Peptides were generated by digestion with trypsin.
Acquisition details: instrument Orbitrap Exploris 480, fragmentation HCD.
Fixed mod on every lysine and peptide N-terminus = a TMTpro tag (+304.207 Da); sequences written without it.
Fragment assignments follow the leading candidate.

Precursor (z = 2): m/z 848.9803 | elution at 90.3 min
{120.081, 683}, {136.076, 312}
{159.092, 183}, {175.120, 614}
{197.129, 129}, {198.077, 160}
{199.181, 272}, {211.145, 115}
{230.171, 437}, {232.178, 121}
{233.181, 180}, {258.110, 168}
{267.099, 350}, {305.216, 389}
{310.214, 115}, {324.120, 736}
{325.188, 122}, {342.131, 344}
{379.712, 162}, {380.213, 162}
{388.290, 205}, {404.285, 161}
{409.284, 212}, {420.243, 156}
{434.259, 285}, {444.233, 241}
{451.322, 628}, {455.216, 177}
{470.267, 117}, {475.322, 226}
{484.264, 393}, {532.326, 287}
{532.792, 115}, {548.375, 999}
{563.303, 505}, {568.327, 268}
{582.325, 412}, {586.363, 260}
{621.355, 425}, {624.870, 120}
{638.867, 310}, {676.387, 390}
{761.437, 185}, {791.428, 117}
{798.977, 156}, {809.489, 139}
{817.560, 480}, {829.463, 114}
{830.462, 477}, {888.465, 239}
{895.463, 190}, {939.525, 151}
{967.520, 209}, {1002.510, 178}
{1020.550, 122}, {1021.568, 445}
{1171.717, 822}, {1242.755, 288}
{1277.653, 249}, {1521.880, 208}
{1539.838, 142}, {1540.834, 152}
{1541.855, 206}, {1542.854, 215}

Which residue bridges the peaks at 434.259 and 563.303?
It works out to 129.044, which fits glutamate (E) (residue mass 129.043).

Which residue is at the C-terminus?
Residue: lysine (K).

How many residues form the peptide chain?
The peptide has 9 residues.

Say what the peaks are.
451.32 is y1 +K, 548.38 is y2 +P, 809.49 is y4 +NF, 1021.57 is y6 +PD, 434.26 is b1 +E, 563.30 is b2 +E, 676.39 is b3 +L, 888.47 is b5 +PD, 1002.51 is b6 +N, 455.22 is int. ELPD, 120.08 is F immonium, 305.22 is cleaved tag

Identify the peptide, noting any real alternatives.
EELPDNFPK [99%]

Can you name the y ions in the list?
y1, y2, y4 and y6.